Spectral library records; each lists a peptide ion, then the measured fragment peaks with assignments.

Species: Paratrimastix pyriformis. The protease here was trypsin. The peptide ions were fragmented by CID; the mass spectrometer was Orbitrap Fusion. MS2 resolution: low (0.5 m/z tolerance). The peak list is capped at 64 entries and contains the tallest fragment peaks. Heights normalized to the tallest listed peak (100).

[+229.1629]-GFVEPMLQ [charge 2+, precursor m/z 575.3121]
243.1	1	?
260.2	18	y2
342.2	2	?
380.2	4	?
434.4	1	?
445.7	8	?
470.3	2	?
488.2	56	y4
489.1	4	y4+i
493.3	1	?
502.3	40	?
503.1	1	?
533.3	7	b3
566.4	5	prec-H2O²⁺
617.2	6	y5
662.3	63	b4
663.4	5	b4+i
872.3	1	?
890.5	46	b6
891.6	1	b6+i
892.4	1	?
1003.7	100	b7
Estimated probability: 99%

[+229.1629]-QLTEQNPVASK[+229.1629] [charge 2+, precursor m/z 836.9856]
330.3	9	a1
357.3	3	?
358.3	28	b1
376.4	15	y1
443.5	6	a2
463.4	35	y2
471.3	22	b2
528.4	4	?
534.4	37	y3
572.2	16	b3
633.3	6	?
673.5	4	a4
683.4	7	b4-H2O
701.4	38	b4
702.4	4	b4+i
718.5	6	?
730.4	96	y5
731.5	8	y5+i
758.5	3	?
759.6	5	?
788.6	5	?
801.5	10	a5
804.9	3	?
805.5	3	?
806.1	3	?
813.3	3	?
814.3	5	?
815.0	11	?
819.1	17	?
828.4	100	prec-H2O²⁺
829.5	24	?
830.6	4	?
844.5	19	y6
915.5	7	?
926.4	5	?
943.7	74	b6
945.3	3	?
954.5	4	?
955.5	10	?
972.7	25	y7
1040.7	8	b7
1083.7	4	y8-H2O
1101.7	22	y8
1111.8	4	a8
1122.7	5	b8-NH3
1139.8	26	b8
1202.8	39	y9
1203.6	3	y9+i
1210.9	28	b9
1211.9	3	b9+i
1279.7	3	b10-H2O
1297.9	10	b10
1298.8	3	?
1315.9	37	y10
1317.0	5	y10+i
1426.8	3	?
1444.0	11	?
1501.0	5	?
1515.0	15	?
1516.0	8	?
1516.8	3	?
1518.1	26	?
1519.0	33	?
1519.9	4	?
Estimated probability: 99%